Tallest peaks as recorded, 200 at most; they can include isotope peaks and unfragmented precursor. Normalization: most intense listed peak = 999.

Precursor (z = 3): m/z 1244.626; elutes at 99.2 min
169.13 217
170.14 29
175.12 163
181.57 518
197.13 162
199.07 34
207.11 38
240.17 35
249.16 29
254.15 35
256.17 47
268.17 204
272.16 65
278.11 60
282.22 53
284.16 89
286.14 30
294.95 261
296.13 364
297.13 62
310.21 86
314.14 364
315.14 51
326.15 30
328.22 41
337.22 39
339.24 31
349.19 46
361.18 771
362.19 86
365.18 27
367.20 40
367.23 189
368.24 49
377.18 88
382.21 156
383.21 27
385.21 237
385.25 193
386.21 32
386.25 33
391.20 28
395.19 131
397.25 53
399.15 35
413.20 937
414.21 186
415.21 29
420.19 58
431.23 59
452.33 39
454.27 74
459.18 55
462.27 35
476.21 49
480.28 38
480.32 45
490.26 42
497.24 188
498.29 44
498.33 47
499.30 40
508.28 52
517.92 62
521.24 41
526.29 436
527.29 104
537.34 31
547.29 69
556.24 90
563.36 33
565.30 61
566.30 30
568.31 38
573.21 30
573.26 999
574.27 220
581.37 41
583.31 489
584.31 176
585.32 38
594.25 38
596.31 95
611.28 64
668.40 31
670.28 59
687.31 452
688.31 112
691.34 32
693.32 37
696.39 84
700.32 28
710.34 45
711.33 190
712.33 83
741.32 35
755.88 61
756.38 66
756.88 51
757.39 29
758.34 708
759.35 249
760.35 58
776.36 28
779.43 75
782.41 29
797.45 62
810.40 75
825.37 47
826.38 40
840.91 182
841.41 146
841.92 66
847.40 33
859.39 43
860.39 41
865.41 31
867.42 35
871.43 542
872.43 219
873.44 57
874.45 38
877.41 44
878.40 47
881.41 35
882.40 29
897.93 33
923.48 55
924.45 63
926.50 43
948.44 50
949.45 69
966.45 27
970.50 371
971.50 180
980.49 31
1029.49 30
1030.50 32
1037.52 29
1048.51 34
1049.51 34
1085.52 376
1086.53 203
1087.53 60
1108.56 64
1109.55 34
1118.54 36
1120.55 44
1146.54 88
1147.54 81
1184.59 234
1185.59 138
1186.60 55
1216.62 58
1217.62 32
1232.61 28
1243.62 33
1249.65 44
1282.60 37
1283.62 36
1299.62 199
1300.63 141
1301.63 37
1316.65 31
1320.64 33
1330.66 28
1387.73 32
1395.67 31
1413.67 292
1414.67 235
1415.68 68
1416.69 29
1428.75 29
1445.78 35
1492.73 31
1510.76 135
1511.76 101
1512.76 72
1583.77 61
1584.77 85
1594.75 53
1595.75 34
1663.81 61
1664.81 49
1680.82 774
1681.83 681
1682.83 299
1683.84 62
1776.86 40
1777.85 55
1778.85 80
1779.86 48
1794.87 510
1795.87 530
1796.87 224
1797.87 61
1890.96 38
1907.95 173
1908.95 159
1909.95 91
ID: [+42.0106]-SSPVIGITFGNTSSSIAYINPK[+42.0106]NDVDVIANPDGER
Assignment confidence: very strong
Mods: acetylation on the N-terminus and acetylation on K22
Molecular formula: C162H255N43O58
Calculated mass: 3730.8326 Da
Share of listed intensity explained: 80%
Backbone bonds with an ion: 23 of 34
Protein: Ribosome-associated complex subunit SSZ1 (SSZ1, P38788)
Residues: 2-36
Protein's organism: Saccharomyces cerevisiae
Precursor neutral mass: 3730.856 Da
Order not fixed by the main ion series: S1-P3, F9-T12, S13-Y18, G33-E34
Identified fragments: [(169.13, "PV-CO internal"), (170.14, "PV-CO internal 13C"), (175.12, "y1"), (197.13, "PV internal"), (199.07, "b2-H2O"), (240.17, "PK[+42.0106]-CO internal"), (254.15, "GIT-H2O internal"), (268.17, "PK[+42.0106] internal"), (272.16, "GIT internal"), (284.16, "SPV internal"), (286.14, "a3"), (296.13, "b3-H2O"), (297.13, "b3-H2O 13C"), (310.21, "PVI internal"), (314.14, "b3"), (315.14, "b3 13C"), (361.18, "y3"), (362.19, "y3 13C"), (367.23, "PVIG internal"), (368.24, "PVIG internal 13C"), (382.21, "NPK[+42.0106] internal"), (383.21, "NPK[+42.0106] internal 13C"), (385.21, "a4"), (385.25, "IGIT internal"), (386.21, "a4 13C"), (386.25, "IGIT internal 13C"), (391.20, "YIN internal"), (395.19, "b4-H2O"), (397.25, "SPVI internal"), (399.15, "PDGE internal"), (413.20, "b4"), (414.21, "b4 13C"), (415.21, "b4 13C2"), (420.19, "TFGN internal"), (459.18, "y4-NH3"), (476.21, "y4"), (480.32, "PVIGI internal"), (497.24, "PK[+42.0106]ND internal"), (498.29, "a5"), (508.28, "b5-H2O"), (526.29, "b5"), (527.29, "b5 13C"), (556.24, "y5-NH3"), (565.30, "b6-H2O"), (566.30, "b6-H2O 13C"), (573.26, "y5"), (574.27, "y5 13C"), (581.37, "PVIGIT internal"), (583.31, "b6"), (584.31, "b6 13C"), (585.32, "b6 13C2"), (596.31, "PK[+42.0106]NDV internal"), (668.40, "a7"), (670.28, "y6-NH3"), (687.31, "y6"), (688.31, "y6 13C"), (696.39, "b7"), (711.33, "PK[+42.0106]NDVD internal"), (712.33, "PK[+42.0106]NDVD internal 13C"), (741.32, "y7-NH3"), (758.34, "y7"), (759.35, "y7 13C"), (760.35, "y7 13C2"), (779.43, "b8-H2O"), (797.45, "b8"), (840.91, "y15++"), (841.41, "y15++ 13C"), (841.92, "y15++ 13C2"), (871.43, "y8"), (872.43, "y8 13C"), (873.44, "y8 13C2"), (874.45, "y8 13C3"), (897.93, "y16++"), (926.50, "b9-H2O"), (970.50, "y9"), (971.50, "y9 13C"), (1085.52, "y10"), (1086.53, "y10 13C"), (1087.53, "y10 13C2"), (1184.59, "y11"), (1185.59, "y11 13C"), (1186.60, "y11 13C2"), (1216.62, "b12"), (1217.62, "b12 13C"), (1282.60, "y12-NH3"), (1283.62, "y12-NH3 13C"), (1299.62, "y12"), (1300.63, "y12 13C"), (1301.63, "y12 13C2"), (1413.67, "y13"), (1414.67, "y13 13C"), (1415.68, "y13 13C2"), (1416.69, "y13 13C3"), (1583.77, "y14"), (1584.77, "y14 13C"), (1663.81, "y15-NH3"), (1664.81, "y15-NH3 13C"), (1680.82, "y15"), (1681.83, "y15 13C"), (1682.83, "y15 13C2"), (1683.84, "y15 13C3"), (1776.86, "y16-H2O"), (1777.85, "y16-NH3"), (1778.85, "y16-NH3 13C"), (1779.86, "y16-NH3 13C2"), (1794.87, "y16"), (1795.87, "y16 13C"), (1796.87, "y16 13C2"), (1797.87, "y16 13C3"), (1907.95, "y17"), (1908.95, "y17 13C"), (1909.95, "y17 13C2")]

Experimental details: Organism(s): Saccharomyces cerevisiae. Proteins were digested with trypsin. Instrument: Orbitrap Eclipse; fragmentation: HCD.